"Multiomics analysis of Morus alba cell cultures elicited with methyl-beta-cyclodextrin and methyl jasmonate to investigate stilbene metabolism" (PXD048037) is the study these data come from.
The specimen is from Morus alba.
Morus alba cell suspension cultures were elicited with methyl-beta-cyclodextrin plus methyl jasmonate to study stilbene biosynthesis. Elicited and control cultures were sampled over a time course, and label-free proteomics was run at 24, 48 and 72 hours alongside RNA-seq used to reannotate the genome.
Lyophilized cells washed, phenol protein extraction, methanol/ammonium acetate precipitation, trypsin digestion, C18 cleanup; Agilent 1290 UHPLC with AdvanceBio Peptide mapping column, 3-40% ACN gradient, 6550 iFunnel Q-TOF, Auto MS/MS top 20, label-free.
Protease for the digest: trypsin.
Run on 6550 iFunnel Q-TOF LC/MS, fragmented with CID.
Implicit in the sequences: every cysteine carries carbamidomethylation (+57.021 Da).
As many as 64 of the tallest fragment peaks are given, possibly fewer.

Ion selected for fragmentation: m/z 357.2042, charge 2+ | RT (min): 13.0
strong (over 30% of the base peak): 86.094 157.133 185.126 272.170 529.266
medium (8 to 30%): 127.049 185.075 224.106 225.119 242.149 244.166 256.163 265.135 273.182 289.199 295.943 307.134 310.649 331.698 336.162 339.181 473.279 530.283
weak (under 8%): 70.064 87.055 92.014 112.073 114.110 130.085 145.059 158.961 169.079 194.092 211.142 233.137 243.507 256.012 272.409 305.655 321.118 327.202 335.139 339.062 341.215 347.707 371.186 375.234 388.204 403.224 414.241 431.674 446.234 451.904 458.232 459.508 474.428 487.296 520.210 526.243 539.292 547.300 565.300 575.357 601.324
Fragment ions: 272.17 y2 +PR, 458.23 y4 +AD, 529.27 y5 +A, 265.14 y5^2, 185.13 b2 +AL, 256.16 b3 +A, 327.20 b4 +A, 157.13 a2, 371.19 internal LAAD, 70.06 Imm-P, 86.09 Imm-L/I
Possible identities:
- ALAADPR 90%
Share of listed intensity explained: 48% | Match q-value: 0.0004